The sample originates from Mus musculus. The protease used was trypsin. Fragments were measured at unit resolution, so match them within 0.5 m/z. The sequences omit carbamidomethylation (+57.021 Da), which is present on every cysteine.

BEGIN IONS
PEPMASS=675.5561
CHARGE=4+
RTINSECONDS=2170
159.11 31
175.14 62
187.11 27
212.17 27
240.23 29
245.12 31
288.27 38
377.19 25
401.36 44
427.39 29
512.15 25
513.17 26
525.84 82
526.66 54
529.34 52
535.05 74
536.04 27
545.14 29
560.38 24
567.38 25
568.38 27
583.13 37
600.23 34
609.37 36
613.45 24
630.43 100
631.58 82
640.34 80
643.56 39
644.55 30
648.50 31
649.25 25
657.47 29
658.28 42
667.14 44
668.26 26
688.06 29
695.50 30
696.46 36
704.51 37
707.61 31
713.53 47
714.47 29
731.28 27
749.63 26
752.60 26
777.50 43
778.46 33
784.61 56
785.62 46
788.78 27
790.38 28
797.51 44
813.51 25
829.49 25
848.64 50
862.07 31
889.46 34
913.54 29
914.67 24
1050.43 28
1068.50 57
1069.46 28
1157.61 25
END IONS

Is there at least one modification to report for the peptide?
Reportable modification: yes; oxidation on M18.

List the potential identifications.
EKDSPHMQDPNQADEEAM[Oxidation]TQIIR
Reliability: 0.99
Alternatives: n/a

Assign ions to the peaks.
175.14 y1; 187.11 b3^2; 240.23 b2-H2O; 288.27 y2; 401.36 y3; 427.39 b11^3; 529.34 y4; 535.05 b9^2; 613.45 y5-NH3; 630.43 y5; 640.34 b11^2; 695.50 b12-H2O^2; 704.51 b12^2; 777.50 y6; 797.51 b14^2; 848.64 y7; 862.07 b15^2; 1050.43 b9-H2O; 1068.50 b9; 1069.46 b9 iso1

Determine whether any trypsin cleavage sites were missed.
Missed cleavage count: 1; located after K2.

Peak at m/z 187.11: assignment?
m/z 187.11 is due to b3^2, that is, the first 3 residues (EKD), charge 2+.

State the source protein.
Nuclear transcription factor Y subunit alpha (Nfya, P23708), residues 322 to 344.